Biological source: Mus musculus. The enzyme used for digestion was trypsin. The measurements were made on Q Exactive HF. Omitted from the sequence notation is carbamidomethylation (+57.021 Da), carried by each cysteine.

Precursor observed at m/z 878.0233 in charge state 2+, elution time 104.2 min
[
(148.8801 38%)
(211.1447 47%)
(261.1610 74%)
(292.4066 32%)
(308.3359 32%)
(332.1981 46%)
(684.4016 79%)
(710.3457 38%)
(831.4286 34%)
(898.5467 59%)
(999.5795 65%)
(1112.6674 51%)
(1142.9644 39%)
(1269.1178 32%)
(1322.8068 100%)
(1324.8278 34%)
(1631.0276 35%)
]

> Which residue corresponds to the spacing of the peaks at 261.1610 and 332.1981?
Observed difference: 71.0371. Matching residue: alanine (A). Residue mass: 71.0371.

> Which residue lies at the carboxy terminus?
Arginine (R)

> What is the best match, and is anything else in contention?
LFATPLLTTLPEK[+56.0262]VR, probability 0.90

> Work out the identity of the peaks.
y5 at 684.4016, y7 at 898.5467, y8 at 999.5795, y9 at 1112.6674, y11 at 1322.8068, b2 at 261.1610, b3 at 332.1981, internal PL at 211.1447